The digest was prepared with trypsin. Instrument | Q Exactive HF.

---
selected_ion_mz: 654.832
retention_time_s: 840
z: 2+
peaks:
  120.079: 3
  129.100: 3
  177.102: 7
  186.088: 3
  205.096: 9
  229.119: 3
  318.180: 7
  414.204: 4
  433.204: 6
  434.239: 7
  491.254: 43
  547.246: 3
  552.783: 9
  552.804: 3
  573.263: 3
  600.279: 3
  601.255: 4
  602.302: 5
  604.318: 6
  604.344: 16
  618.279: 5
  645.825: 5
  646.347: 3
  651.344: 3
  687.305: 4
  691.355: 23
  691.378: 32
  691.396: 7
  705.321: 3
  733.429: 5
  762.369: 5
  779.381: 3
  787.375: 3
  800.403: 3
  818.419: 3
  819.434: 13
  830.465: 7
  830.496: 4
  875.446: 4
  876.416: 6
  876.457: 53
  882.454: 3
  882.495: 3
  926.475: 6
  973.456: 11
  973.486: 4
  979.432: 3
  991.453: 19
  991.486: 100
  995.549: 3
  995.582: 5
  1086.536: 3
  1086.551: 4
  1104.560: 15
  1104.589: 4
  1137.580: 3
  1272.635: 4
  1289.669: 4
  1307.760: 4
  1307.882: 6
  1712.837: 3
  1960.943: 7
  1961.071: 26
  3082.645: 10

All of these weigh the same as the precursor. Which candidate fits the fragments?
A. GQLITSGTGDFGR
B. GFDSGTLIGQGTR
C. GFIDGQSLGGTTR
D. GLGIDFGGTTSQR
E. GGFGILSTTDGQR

Choice C, GFIDGQSLGGTTR.

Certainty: confident
Peak labels:
- y4, 434.239
- y5, 491.254
- y6, 604.344
- y7, 691.378
- y8, 819.434
- y9, 876.457
- y10, 991.486
- y11, 1104.560
- y11²⁺, 552.783
- b2, 205.096
- b3, 318.180
- b4, 433.204
- b6, 618.279
- b7, 705.321
- b8, 818.419
- y10-H2O, 973.456
- y11-H2O, 1086.551
- b6-H2O, 600.279
- b6-NH3, 601.255
- b7-H2O, 687.305
- b8-H2O, 800.403
- a2, 177.102
- p-H2O²⁺, 645.825
- internal GQ, 186.088
- internal ID, 229.119
- imm(F), 120.079